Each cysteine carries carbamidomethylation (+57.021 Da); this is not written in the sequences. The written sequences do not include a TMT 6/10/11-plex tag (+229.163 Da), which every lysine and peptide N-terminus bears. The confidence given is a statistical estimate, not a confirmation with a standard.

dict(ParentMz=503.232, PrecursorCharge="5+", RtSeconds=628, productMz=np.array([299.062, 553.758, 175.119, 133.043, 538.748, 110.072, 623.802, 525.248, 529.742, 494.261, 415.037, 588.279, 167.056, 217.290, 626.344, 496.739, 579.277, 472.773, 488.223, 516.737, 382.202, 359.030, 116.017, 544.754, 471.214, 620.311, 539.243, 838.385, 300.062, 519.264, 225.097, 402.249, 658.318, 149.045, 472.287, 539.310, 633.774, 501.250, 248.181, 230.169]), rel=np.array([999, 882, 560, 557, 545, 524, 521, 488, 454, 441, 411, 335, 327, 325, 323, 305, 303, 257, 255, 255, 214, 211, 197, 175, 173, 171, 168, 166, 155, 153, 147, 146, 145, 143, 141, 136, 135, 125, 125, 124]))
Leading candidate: DSSTMSHTVACGGGGDHSHQVR
Estimated confidence: firm
Modified residues: only the fixed ones
Chemical formula: C96[13C]4H159N34[15N]O37S2
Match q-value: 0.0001
Source protein: Protein kinase C iota type (Prkci, F1M7Y5)
Location: 6-27
Organism: Rattus norvegicus
Fragment assignments:
- imm(H), 110.072
- imm(C(cam)), 133.043
- y1, 175.119
- int(SH), 225.097
- intact tag, 230.169
- y6++, 382.202
- y3, 402.249
- b7++, 488.223
- y9++, 496.739
- b3-H2O, 501.250
- y10-NH3++, 516.737
- b3, 519.264
- y10++, 525.248
- b8-H2O++, 529.742
- b8++, 538.748
- y4, 539.310
- y11-H2O++, 544.754
- y11++, 553.758
- b9-H2O++, 579.277
- b9++, 588.279
- b4, 620.311
- b10++, 623.802
- y5, 626.344
- y12++, 633.774
- b6, 838.385

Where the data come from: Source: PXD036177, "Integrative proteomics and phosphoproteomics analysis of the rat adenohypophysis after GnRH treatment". Species sampled: Rattus norvegicus. Experimental condition: material: adenohypophysis; multiplexed conditions: negative control and GnRH (gonadorelin) treated. Digested with trypsin. Run on Q Exactive HF, fragmented with HCD.